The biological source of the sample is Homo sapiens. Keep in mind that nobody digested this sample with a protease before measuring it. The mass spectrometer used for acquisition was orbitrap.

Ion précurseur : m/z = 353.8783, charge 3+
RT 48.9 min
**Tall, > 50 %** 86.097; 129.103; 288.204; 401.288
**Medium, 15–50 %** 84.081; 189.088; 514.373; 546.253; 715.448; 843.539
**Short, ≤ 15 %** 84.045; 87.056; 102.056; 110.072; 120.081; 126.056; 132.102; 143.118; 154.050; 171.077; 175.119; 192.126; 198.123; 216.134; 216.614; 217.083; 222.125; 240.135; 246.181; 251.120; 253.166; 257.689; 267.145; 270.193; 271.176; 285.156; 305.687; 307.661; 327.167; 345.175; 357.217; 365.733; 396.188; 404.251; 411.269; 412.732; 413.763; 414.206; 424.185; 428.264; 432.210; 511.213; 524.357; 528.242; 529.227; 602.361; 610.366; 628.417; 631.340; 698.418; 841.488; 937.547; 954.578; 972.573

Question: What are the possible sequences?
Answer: SEKSNLIRI
Match probability: 0.99
Competing matches: none

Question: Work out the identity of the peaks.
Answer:
* 132.102 = y(1)
* 288.204 = y(2)
* 401.288 = y(3)
* 514.373 = y(4)
* 257.689 = y(4)++
* 628.417 = y(5)
* 715.448 = y(6)
* 843.539 = y(7)
* 217.083 = b(2)
* 345.175 = b(3)
* 432.210 = b(4)
* 546.253 = b(5)
* 270.193 = y(2)-H2O
* 271.176 = y(2)-NH3
* 698.418 = y(6)-NH3
* 413.763 = y(7)-NH3++
* 954.578 = y(8)-H2O
* 327.167 = b(3)-H2O
* 528.242 = b(5)-H2O
* 529.227 = b(5)-NH3
* 189.088 = a(2)
* 198.123 = internal-KS-H2O
* 216.134 = internal-KS
* 84.045 = immonium E-H2O
* 84.081 = immonium K-NH3
* 86.097 = immonium L/I
* 87.056 = immonium N
* 102.056 = immonium E